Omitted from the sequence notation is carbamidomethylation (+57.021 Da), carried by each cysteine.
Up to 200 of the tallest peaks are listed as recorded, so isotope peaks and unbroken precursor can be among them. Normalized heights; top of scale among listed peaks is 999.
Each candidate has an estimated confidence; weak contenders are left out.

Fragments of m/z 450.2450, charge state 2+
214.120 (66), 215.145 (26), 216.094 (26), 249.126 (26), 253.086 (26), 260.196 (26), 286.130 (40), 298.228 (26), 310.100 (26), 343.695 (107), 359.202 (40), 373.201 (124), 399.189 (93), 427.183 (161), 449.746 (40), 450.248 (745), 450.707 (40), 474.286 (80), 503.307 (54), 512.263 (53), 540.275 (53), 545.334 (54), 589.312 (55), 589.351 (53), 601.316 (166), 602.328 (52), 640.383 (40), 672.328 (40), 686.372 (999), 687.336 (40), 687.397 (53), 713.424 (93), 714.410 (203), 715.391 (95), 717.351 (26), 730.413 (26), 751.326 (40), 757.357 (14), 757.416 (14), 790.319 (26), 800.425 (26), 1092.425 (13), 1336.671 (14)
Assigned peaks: 214.120 b(2), 260.196 y(2), 343.695 y(6)^2+, 427.183 internal VPDD, 450.248 prec^2+, 474.286 y(4), 589.312 y(5), 686.372 y(6)
Ranked matches:
  NVPDDVLK 0.90
Modified residues: none; Monoisotopic mass: 898.4760 Da; Matched intensity: 56%; Cleavages seen: 4 of 7; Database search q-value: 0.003; Order not fixed by the main ion series: N1-V2, D5-V6, L7-K8

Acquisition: Sample from Oncorhynchus mykiss. Conditions of this sample: material: posterior intestinal mucosa; treatment: Yersinia ruckeri biotype 1 (CSF007-82) bath exposure; time: 3 days post exposure; extract: FASP tryptic digest. Digest: trypsin. Acquired on TripleTOF 5600.